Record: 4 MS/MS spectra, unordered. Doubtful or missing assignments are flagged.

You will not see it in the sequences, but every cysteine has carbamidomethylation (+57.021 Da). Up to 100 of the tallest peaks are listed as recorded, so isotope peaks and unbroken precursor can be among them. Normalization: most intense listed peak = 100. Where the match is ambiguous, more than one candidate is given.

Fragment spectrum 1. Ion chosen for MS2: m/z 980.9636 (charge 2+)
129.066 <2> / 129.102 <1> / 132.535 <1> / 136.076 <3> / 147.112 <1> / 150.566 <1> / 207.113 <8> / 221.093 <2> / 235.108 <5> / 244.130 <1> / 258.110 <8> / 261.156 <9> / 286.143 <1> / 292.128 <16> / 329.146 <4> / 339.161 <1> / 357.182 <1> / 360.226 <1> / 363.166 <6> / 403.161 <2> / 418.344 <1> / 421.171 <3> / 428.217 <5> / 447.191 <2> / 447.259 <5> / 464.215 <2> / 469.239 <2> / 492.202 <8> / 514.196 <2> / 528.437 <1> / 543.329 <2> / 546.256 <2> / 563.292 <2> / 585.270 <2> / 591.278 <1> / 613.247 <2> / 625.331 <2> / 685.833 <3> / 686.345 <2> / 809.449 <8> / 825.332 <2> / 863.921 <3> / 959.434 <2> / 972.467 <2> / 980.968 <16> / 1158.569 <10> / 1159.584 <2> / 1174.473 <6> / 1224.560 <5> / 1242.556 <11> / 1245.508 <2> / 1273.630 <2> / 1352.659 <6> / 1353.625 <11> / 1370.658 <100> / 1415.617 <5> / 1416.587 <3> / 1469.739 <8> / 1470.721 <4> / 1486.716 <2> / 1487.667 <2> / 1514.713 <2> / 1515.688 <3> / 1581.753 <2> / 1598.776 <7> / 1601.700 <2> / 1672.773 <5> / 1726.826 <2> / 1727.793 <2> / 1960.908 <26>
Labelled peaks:
int(GA) 129.066
y(1)-H2O 129.102
Imm-Y 136.076
y(1) 147.112
a(2) 207.113
int(YG) 221.093
b(2) 235.108
y(2)-NH3 244.130
int(GAE) 258.110
y(2) 261.156
b(3) 292.128
y(3) 360.226
b(4) 363.166
int(YGAE) 421.171
y(4) 447.259
a(5) 464.215
b(5) 492.202
b(6) 591.278
y(13)^2+ 685.833
b(8) 825.332
y(17)^2+ 863.921
precursor-NH3^2+ 972.467
precursor^2+ 980.968
b(11) 1174.473
b(12) 1245.508
y(12) 1273.630
y(13)-H2O 1352.659
y(13)-NH3 1353.625
y(13) 1370.658
b(14) 1415.617
y(14) 1469.739
y(15)-NH3 1581.753
y(15) 1598.776
b(16) 1601.700
y(17) 1726.826
Peptide: AYGAEVPDSFDALGVSVNK plus a sodium ion in place of a proton (+21.982 Da), site not determined - high

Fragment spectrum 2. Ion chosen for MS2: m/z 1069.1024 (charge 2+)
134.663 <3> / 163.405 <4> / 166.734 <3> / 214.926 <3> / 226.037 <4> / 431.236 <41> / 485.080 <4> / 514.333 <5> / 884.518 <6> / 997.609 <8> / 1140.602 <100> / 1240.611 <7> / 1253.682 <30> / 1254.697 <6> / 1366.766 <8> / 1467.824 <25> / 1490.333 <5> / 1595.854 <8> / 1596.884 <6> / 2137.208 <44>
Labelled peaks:
y(3) 431.236
b(8) 884.518
b(9) 997.609
y(10) 1140.602
y(11) 1253.682
y(12) 1366.766
y(13) 1467.824
Peptide: KISNVQTIIPALELAN[+0.9840]QQR - high

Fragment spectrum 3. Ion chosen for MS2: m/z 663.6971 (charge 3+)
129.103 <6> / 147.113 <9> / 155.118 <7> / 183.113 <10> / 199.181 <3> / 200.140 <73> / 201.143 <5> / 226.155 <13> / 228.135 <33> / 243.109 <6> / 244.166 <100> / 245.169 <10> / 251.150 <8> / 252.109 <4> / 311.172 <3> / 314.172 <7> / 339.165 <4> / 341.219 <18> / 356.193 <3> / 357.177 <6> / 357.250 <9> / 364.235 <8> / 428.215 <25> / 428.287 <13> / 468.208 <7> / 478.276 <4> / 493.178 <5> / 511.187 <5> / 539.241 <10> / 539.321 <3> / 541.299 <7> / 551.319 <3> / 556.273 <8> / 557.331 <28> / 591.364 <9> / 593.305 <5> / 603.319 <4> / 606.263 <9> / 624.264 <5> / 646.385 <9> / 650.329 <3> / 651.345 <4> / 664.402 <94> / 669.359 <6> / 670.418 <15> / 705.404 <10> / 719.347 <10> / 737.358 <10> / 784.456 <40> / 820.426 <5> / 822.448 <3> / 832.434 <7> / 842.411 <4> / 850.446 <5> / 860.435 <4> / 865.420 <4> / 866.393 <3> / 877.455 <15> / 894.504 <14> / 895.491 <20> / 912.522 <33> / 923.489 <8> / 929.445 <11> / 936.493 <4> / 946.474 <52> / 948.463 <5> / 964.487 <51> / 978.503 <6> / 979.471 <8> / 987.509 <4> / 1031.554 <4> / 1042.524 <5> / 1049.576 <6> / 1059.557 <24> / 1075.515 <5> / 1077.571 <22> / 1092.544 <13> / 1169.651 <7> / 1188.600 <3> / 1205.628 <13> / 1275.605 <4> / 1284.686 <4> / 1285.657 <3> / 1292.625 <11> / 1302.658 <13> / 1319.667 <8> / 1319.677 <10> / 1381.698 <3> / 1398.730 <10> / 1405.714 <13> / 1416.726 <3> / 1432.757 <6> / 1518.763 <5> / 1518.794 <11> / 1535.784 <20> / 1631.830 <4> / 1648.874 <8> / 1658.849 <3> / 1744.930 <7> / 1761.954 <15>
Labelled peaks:
y(1)-H2O 129.103
y(1) 147.113
a(2) 200.140
a(2) 13C 201.143
y(2)-H2O 226.155
b(2) 228.135
int(QN) 243.109
y(2) 244.166
y(2) 13C 245.169
int(IH) 251.150
int(HN) 252.109
int(IEA) 314.172
int(NIE-H2O) 339.165
b(3) 341.219
int(IQN) 356.193
int(NIE) 357.177
y(3) 357.250
int(IIH) 364.235
int(NIEA) 428.215
y(4) 428.287
int(IIHN) 478.276
y(5)-H2O 539.321
y(5) 557.331
b(5) 591.364
b(11)^2+ 603.319
y(6) 670.418
b(6) 705.404
y(7) 784.456
b(7) 820.426
b(8)-NH3 860.435
b(8) 877.455
y(8)-H2O 894.504
y(8)-NH3 895.491
y(8) 912.522
a(9) 936.493
b(9)-H2O 946.474
b(9) 964.487
a(10) 1049.576
b(10)-H2O 1059.557
b(10) 1077.571
y(11) 1169.651
b(11)-NH3 1188.600
b(11) 1205.628
y(12) 1284.686
b(12)-NH3 1302.658
b(12) 1319.667
y(13)-NH3 1381.698
y(13) 1398.730
b(13) 1432.757
y(14)-NH3 1518.763
y(14) 1535.784
y(15)-NH3 1631.830
y(15) 1648.874
y(16)-NH3 1744.930
y(16) 1761.954
Peptide: NLIIHNN[+0.9840]GSIQNIEAIPK - very high

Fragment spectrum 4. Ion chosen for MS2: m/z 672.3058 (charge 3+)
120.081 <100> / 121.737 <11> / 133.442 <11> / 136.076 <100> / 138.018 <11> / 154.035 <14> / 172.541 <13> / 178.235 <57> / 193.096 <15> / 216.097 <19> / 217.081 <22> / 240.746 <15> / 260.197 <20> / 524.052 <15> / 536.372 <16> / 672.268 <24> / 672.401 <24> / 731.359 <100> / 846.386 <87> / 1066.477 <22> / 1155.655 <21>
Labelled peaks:
Imm-F 120.081
Imm-Y 136.076
int(TN) 216.097
b(2) 217.081
y(2) 260.197
y(7) 731.359
y(8) 846.386
y(10) 1066.477
Peptide: SETNWALFGYDGPSN[+0.9840]DLK - moderate

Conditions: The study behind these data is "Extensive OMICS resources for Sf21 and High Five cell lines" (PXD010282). Species in the dataset: Spodoptera frugiperda and Trichoplusia ni. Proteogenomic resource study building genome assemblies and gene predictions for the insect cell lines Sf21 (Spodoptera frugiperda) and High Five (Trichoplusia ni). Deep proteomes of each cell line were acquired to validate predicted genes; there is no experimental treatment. Proteins were digested with trypsin. Note that fragments of known charge are reported as if singly charged.